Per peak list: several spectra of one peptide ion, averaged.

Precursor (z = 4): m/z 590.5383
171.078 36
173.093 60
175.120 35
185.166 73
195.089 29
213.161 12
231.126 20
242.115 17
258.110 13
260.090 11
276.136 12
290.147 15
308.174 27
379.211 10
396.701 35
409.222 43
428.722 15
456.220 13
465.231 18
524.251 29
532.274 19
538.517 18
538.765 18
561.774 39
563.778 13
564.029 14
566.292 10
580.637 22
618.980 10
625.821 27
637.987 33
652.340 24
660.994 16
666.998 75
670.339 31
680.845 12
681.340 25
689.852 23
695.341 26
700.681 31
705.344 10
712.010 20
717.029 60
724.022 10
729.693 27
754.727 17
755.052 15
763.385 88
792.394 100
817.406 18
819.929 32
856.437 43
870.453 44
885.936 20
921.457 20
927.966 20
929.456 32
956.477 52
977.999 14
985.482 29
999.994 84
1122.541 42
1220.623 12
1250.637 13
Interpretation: ATSTSGDTLFQKHEGFKDAYR (99%)
Modifications: none | Calculated mass: 2358.1240 Da | Cleavages seen: 17 of 20 | Species: Escherichia coli | Order not shown by the fragments: A1-T2, G15-F16, A19-Y20
Peak annotations: y12²⁺ (763.385); y17²⁺ (999.994); y17³⁺ (666.998); b2 (173.093); y16²⁺ (956.477); y14²⁺ (870.453); y3 (409.222); y7 (856.437); y9 (1122.541); y9²⁺ (561.774); y1 (175.120); y16³⁺ (637.987); y13²⁺ (819.929); y18³⁺ (700.681); y4 (524.251); y8 (985.482); y19³⁺ (729.693); y10²⁺ (625.821); y11-NH3²⁺ (681.340); y5 (652.340); y11²⁺ (689.852); y14³⁺ (580.637); y15²⁺ (927.966); b3-H2O (242.115); y7²⁺ (428.722); y10 (1250.637); int(FQ) (276.136); y11-H2O²⁺ (680.845); int(SGD) (260.090); y15³⁺ (618.980)

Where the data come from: Sample species: Escherichia coli. Frag. method: HCD.